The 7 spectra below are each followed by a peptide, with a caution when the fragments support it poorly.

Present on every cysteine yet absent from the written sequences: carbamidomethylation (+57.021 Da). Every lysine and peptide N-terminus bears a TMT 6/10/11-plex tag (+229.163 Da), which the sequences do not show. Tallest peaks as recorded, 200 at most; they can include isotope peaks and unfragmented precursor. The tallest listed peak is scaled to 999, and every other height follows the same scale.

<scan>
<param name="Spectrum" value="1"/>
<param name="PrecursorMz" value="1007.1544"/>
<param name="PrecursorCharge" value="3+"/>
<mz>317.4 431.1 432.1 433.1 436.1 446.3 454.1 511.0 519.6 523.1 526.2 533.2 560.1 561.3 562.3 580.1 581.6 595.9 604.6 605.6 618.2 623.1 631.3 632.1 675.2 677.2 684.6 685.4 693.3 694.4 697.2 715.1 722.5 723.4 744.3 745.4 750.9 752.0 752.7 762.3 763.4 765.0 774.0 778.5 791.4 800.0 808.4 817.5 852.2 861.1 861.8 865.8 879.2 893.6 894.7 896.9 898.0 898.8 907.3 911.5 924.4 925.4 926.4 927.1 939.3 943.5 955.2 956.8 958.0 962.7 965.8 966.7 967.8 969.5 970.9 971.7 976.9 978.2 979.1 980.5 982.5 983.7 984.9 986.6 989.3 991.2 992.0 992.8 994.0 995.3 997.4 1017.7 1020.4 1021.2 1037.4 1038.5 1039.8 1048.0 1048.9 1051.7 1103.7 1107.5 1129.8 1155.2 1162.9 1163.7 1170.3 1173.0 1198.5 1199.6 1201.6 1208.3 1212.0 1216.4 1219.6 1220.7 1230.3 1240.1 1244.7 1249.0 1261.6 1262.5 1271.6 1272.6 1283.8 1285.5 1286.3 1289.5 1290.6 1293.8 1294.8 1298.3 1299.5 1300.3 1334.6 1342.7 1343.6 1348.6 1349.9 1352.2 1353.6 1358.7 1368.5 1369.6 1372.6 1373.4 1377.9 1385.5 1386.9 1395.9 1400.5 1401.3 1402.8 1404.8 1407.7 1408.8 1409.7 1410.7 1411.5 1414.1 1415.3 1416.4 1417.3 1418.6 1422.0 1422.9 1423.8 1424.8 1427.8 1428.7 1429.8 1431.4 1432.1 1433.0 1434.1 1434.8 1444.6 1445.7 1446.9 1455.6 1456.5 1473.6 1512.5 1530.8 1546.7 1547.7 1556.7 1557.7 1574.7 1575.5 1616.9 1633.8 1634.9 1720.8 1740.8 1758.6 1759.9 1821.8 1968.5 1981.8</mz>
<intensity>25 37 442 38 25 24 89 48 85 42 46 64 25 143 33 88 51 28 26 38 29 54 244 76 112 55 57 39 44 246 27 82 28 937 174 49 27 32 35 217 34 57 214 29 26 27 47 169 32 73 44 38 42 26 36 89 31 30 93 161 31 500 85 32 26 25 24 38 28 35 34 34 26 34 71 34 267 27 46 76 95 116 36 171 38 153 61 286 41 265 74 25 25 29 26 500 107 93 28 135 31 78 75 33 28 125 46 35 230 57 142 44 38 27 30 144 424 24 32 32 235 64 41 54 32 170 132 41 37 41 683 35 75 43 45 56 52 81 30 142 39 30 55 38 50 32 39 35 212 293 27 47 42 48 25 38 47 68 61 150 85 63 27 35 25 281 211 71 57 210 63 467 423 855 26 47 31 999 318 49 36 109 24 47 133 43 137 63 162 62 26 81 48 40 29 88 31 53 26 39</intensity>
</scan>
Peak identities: 436.1 y3 +CTR, 580.1 y5 +GS, 694.4 y6 +N, 1261.6 y9 +PIK, 631.3 y9++, 1348.6 y10 +S, 1445.7 y11 +P, 723.4 y11++, 1546.7 y12 +T, 774.0 y12++, 1633.8 y13 +S, 817.5 y13++, 1720.8 y14 +S, 911.5 y15++ +T, 1048.0 y17++ +LC, 1173.0 y19++ +SY, 1201.6 y20++ +G, 1230.3 y21++ +G, 1294.8 y22++ +E, 1352.2 y23++ +D, 432.1 b2 +SD, 561.3 b3 +E, 618.2 b4 +G, 675.2 b5 +G, 762.3 b6 +S, 925.4 b7 +Y, 1038.5 b8 +L, 1198.5 b9 +C, 1299.5 b10 +T, 1473.6 b12 +SS, 1574.7 b13 +T, 1758.6 b15 +PS, 1163.7 b18++ +PIK, 1220.7 b19++ +N, 677.2 y6-NH3, 1428.7 y11-NH3, 982.5 y16-H2O++, 744.3 b6-H2O, 907.3 b7-H2O, 1414.1 b23-H2O++, 533.2 a3, 433.1 b2 13C, 562.3 b3 13C, 745.4 b6-H2O 13C, 763.4 b6 13C, 926.4 b7 13C, 1199.6 b9 13C, 1262.5 y9 13C, 1429.8 y11-NH3 13C, 1446.9 y11 13C, 1547.7 y12 13C, 1575.5 b13 13C, 1634.9 y13 13C
Best match: SDEGGSYLCTSSTPSPIKNGSCTR
Est. probability: 99%
Precursor mass error: -0.5 ppm

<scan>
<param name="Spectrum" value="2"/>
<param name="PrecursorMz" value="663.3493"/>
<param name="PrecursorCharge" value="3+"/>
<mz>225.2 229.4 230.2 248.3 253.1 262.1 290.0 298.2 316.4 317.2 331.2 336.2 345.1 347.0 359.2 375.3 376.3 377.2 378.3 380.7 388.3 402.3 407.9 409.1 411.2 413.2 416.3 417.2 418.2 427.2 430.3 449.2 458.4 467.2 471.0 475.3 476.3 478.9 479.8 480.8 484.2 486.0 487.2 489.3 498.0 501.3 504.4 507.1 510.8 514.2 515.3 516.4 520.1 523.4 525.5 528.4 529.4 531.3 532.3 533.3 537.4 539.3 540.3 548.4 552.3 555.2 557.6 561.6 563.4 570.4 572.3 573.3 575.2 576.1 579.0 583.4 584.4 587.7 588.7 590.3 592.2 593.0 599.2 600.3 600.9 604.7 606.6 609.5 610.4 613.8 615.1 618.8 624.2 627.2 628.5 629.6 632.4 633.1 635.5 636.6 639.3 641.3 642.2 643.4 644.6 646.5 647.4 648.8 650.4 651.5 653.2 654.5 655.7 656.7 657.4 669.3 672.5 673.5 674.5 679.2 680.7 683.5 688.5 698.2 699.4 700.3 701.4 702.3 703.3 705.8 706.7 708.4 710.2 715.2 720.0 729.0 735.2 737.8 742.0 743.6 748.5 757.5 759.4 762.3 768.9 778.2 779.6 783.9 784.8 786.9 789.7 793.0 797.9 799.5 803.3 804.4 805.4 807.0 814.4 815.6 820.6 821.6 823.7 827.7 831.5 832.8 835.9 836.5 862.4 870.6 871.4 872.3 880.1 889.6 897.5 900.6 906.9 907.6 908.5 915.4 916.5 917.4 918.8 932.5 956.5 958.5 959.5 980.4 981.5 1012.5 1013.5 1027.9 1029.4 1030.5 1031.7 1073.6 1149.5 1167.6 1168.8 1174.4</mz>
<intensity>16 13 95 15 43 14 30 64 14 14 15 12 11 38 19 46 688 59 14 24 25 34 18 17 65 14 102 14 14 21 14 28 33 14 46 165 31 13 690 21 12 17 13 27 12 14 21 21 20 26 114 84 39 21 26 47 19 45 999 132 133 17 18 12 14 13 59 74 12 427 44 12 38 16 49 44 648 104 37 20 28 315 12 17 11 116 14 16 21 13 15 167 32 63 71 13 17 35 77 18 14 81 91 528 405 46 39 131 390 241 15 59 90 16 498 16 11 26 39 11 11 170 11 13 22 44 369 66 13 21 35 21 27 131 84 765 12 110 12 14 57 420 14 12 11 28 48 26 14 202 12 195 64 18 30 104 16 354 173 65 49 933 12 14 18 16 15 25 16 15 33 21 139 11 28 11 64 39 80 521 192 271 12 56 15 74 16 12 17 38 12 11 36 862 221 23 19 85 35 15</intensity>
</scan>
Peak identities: 376.3 y1 +K, 475.3 y2 +V, 532.3 y3 +G, 821.6 y5 +CE, 958.5 y6 +H, 479.8 y6++, 1073.6 y7 +D, 537.4 y7++, 587.7 y8++ +T, 737.8 y11++ +GEI, 786.9 y12++ +V, 416.3 b1 +W, 515.3 b2 +V, 572.3 b3 +G, 701.4 b4 +E, 814.4 b5 +I, 915.4 b6 +T, 1030.5 b7 +D, 1167.6 b8 +H, 584.4 b8++, 729.0 b10++ +CE, 757.5 b11++ +G, 807.0 b12++ +V, 643.4 y4-H2O, 804.4 y5-NH3, 897.5 b6-H2O, 1012.5 b7-H2O, 720.0 b10-H2O++, 657.4 parent-H2O+++, 377.2 y1 13C, 417.2 b1 13C, 476.3 y2 13C, 533.3 y3 13C, 573.3 b3 13C, 702.3 b4 13C, 805.4 y5-NH3 13C, 815.6 b5 13C, 916.5 b6 13C, 959.5 y6 13C, 1013.5 b7-H2O 13C, 1031.7 b7 13C
Best match: WVGEITDHCEGVK
Est. probability: 99%
Precursor mass error: +1.1 ppm

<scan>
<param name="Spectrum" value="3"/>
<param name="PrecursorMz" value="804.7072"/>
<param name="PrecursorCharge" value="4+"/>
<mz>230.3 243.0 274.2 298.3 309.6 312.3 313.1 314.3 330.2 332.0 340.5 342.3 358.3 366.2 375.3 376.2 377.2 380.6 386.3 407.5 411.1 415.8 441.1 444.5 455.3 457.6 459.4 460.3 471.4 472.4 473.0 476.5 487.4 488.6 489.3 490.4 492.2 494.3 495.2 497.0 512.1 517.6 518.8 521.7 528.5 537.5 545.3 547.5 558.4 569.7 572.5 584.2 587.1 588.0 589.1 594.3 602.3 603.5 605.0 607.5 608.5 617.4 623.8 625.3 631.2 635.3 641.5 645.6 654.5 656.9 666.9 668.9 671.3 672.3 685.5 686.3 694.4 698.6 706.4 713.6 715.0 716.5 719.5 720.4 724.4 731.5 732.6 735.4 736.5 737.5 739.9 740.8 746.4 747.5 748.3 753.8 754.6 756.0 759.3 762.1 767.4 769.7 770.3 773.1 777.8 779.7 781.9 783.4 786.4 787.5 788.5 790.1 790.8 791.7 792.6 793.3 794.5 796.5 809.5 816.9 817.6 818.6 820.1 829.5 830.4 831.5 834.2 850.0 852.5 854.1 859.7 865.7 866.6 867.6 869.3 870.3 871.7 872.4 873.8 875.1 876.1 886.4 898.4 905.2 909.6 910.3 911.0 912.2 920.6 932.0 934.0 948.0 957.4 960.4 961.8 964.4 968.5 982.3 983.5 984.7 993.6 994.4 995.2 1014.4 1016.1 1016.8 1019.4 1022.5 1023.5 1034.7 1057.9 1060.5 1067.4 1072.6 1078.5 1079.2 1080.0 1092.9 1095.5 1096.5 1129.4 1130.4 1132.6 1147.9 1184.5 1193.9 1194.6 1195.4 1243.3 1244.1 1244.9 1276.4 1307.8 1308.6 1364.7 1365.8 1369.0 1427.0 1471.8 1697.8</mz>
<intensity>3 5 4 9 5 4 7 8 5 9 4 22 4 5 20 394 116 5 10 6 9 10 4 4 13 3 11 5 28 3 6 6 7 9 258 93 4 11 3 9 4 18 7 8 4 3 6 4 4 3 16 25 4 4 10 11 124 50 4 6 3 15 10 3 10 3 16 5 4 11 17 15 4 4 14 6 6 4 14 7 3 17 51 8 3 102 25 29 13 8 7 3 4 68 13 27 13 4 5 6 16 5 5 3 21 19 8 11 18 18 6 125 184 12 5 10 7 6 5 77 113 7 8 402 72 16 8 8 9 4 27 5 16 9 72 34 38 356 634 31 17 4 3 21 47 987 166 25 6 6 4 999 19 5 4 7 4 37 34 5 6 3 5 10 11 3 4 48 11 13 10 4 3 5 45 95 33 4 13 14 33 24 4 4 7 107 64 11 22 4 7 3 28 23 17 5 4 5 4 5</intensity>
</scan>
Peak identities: 376.2 y1 +K, 489.3 y2 +L, 602.3 y3 +L, 731.5 y4 +E, 816.9 b10++, 873.8 b11++ +L, 1078.5 b15++, 1193.9 b17++ +TE, 1243.3 b18++ +V, 1307.8 b19++ +E, 584.2 y3-H2O, 377.2 y1 13C, 490.4 y2 13C, 603.5 y3 13C, 732.6 y4 13C
Best match: DSNVDCIIEKLPAEITEVELLK
Est. probability: 99%
Precursor mass error: +0.6 ppm

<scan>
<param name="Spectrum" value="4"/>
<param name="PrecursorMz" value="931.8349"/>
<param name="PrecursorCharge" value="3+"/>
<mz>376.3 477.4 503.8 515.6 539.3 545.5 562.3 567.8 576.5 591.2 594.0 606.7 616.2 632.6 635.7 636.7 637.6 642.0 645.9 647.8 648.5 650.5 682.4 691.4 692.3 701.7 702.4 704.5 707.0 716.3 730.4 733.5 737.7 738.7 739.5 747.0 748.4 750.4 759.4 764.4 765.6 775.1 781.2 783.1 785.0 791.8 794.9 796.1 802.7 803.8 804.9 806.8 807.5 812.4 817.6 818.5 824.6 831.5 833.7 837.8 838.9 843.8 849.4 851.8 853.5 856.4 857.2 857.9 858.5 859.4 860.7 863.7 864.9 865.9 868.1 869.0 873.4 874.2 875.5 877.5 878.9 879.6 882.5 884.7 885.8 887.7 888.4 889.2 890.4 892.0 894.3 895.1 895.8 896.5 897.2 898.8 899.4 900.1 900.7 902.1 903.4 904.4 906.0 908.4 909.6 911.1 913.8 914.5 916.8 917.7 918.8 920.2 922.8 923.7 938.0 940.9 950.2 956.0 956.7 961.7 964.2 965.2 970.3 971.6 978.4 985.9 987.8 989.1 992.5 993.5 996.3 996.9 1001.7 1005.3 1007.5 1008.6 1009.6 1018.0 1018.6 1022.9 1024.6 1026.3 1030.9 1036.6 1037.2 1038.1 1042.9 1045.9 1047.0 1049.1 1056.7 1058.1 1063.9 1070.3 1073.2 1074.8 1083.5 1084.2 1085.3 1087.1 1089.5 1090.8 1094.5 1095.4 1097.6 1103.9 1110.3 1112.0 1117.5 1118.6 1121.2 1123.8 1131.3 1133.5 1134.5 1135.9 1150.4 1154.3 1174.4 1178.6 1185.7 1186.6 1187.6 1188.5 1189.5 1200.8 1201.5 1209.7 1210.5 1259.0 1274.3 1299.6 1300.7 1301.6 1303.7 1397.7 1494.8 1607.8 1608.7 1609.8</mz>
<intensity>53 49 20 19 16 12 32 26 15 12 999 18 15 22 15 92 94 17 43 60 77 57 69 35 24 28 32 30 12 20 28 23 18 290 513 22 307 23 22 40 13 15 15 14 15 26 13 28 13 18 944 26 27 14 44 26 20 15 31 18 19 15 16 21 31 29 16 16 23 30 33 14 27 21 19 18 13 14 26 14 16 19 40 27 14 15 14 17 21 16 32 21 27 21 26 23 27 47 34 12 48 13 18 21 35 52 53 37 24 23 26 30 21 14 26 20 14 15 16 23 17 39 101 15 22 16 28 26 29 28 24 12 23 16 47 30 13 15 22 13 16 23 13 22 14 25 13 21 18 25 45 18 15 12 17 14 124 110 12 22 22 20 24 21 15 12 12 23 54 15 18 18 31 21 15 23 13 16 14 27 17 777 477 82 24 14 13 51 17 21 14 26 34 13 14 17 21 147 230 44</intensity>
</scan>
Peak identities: 376.3 y1 +K, 562.3 y2 +W, 764.4 y4 +TT, 992.5 y6 +DL, 1186.6 y8 +PP, 594.0 y8++, 730.4 b5, 1494.8 b11, 748.4 b11++, 1607.8 b12 +I, 804.9 b12++, 738.7 b11-H2O++, 1187.6 y8 13C
Best match: SVVTNEFQCSLIPPDLTTWK
Est. probability: 99%
Precursor mass error: +0.2 ppm

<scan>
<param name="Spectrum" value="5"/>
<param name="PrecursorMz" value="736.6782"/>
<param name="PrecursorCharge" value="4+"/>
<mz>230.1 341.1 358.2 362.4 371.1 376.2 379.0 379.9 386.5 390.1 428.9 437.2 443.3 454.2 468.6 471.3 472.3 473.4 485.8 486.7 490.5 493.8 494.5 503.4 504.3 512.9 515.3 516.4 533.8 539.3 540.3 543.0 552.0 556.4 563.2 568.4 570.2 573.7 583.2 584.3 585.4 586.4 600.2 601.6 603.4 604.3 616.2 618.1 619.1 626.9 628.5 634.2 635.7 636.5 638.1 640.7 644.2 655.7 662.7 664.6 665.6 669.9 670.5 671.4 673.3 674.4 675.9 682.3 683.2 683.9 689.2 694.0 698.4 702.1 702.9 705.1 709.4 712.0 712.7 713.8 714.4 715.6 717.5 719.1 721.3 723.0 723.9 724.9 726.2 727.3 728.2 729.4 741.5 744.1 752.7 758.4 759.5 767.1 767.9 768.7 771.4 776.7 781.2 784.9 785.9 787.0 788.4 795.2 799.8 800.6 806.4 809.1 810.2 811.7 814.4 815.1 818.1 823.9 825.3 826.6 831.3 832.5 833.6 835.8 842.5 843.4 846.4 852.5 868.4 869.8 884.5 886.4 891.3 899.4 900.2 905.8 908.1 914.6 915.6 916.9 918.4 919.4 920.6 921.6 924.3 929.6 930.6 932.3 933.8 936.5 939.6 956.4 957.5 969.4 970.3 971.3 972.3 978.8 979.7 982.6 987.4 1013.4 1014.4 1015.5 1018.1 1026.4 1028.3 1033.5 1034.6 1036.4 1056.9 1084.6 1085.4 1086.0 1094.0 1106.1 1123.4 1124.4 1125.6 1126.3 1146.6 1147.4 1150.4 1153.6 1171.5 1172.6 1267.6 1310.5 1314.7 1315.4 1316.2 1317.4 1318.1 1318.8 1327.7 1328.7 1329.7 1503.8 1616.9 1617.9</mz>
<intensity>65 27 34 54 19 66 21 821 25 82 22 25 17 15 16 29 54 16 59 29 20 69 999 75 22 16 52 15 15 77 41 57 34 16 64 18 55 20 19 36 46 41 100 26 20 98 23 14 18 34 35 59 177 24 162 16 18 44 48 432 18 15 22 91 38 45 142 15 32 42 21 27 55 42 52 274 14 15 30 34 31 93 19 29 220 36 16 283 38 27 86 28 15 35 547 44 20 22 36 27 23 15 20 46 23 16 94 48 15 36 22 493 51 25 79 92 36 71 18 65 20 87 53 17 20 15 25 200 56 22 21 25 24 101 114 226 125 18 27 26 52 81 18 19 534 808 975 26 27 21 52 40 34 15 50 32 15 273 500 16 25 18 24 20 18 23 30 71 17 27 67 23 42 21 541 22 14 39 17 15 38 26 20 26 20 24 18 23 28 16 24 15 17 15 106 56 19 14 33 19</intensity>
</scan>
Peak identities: 379.9 y4++, 494.5 y6++ +ND, 1327.7 y9 +PQD, 664.6 y9++, 721.3 y10++ +I, 899.4 y11++ +K, 600.2 y11+++, 638.1 y12+++ +L, 675.9 y13+++ +N, 705.1 y14+++ +S, 852.5 y18+++, 390.1 b1 +C, 503.4 b2 +L, 604.3 b3 +T, 832.5 b5 +EV, 919.4 b6 +S, 1033.5 b7 +N, 1146.6 b8 +L, 752.7 b9++ +K, 1616.9 b10 +I, 809.1 b10++, 978.8 b13++ +PQD, 1094.0 b15++ +ND, 924.3 b18+++ +LIK, 504.3 b2 13C, 833.6 b5 13C, 920.6 b6 13C, 1034.6 b7 13C, 1147.4 b8 13C, 1328.7 y9 13C, 1617.9 b10 13C
Best match: CLTEVSNLKIPQDNDLIKR
Est. probability: 99%
Precursor mass error: +0.2 ppm

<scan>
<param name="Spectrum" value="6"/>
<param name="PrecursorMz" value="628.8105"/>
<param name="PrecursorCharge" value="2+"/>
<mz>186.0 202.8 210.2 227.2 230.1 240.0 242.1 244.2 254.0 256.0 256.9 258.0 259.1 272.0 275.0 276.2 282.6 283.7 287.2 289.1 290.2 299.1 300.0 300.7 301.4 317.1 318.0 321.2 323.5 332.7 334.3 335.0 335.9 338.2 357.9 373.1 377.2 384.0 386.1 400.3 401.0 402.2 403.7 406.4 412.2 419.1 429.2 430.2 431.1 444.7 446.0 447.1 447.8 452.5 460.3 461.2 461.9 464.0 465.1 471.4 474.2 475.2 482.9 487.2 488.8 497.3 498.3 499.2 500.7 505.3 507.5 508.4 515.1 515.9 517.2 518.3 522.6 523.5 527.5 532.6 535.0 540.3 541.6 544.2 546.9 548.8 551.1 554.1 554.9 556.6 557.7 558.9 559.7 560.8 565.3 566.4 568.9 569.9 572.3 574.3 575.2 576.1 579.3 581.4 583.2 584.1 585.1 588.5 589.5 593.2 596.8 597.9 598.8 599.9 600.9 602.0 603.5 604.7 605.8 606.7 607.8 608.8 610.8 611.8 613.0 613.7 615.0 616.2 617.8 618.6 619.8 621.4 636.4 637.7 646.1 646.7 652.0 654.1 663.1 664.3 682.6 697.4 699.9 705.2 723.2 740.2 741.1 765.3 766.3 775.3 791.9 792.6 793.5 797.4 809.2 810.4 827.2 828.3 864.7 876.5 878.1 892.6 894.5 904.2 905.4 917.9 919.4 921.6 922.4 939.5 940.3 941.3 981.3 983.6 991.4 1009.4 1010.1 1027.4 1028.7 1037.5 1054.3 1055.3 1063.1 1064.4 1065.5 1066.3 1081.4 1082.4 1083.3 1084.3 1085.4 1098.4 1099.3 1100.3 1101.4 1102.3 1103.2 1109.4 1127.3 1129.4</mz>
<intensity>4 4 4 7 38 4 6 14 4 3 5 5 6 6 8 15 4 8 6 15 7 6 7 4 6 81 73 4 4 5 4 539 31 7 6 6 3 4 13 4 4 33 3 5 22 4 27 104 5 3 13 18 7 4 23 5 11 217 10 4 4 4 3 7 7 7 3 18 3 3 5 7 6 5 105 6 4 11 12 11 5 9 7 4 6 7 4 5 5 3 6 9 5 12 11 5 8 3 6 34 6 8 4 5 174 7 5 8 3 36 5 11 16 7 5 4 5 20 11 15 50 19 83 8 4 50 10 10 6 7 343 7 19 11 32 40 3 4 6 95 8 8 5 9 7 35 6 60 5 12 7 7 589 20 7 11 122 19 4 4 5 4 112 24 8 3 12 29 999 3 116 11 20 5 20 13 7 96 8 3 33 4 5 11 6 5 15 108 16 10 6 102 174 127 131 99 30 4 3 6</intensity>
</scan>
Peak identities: 335.0 y2 +CR, 464.0 y3 +E, 593.2 y4 +E, 740.2 y5 +F, 827.2 y6 +S, 940.3 y7 +L, 317.1 b1 +S, 430.2 b2 +L, 517.2 b3 +S, 664.3 b4 +F, 793.5 b5 +E, 922.4 b6 +E, 1082.4 b7 +C, 412.2 b2-H2O, 402.2 a2, 765.3 a5, 1054.3 a7, 619.8 parent-H2O++, 431.1 b2 13C, 465.1 y3 13C, 518.3 b3 13C, 741.1 y5 13C, 828.3 y6 13C, 941.3 y7 13C, 1083.3 b7 13C
Best match: SLSFEECR
Est. probability: 99%
Precursor mass error: -0.4 ppm

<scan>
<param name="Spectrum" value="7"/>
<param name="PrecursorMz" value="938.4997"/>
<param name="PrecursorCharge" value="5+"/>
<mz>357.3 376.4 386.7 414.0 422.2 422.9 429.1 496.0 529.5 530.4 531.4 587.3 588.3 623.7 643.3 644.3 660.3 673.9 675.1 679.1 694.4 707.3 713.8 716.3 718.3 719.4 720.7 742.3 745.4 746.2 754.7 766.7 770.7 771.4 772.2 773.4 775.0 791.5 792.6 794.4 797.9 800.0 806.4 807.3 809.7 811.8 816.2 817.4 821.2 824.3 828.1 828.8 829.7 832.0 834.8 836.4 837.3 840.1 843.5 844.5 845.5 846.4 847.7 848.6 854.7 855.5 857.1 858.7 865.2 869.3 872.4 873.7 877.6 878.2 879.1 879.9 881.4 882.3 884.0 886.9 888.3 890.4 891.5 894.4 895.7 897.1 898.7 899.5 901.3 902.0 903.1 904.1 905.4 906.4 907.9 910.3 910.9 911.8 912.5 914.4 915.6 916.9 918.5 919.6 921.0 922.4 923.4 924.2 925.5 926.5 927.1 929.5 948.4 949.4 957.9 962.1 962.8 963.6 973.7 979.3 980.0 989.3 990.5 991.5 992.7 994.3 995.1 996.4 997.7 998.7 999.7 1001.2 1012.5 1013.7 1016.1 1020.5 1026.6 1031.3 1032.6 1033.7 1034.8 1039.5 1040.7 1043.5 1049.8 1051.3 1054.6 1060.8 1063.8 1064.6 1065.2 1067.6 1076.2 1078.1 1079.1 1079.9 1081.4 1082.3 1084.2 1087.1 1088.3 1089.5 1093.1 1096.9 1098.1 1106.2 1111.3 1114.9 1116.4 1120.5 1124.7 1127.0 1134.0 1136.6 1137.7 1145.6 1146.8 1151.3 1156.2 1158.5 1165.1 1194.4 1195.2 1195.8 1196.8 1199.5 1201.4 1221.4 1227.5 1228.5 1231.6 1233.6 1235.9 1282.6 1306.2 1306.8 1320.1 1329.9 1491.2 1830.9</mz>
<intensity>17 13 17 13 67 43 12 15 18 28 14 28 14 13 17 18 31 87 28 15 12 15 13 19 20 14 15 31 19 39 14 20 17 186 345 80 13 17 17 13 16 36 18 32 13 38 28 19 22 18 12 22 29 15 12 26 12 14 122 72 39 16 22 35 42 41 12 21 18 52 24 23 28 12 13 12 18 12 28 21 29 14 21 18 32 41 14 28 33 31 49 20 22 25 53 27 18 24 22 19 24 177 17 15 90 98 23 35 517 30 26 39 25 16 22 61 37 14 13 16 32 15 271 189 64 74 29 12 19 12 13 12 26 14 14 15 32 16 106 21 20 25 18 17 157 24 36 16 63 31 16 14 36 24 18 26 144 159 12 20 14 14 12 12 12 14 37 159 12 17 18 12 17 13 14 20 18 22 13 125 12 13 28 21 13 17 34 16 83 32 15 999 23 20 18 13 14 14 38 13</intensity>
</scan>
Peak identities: -
Best match: no confident match

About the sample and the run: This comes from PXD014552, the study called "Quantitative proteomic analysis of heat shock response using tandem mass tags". Sample origin: Saccharomyces cerevisiae. Yeast proteome changes during the heat shock response were quantified with TMT 2-plex labelling to assess the precision of peptide-level quantitation using multinotch MS3. Each labelled mix combines two conditions, was fractionated by basic-pH reversed-phase chromatography, and was analysed as a series of fractions; three such experiments were run. Low-resolution MS/MS; allow 0.5 m/z on fragment masses.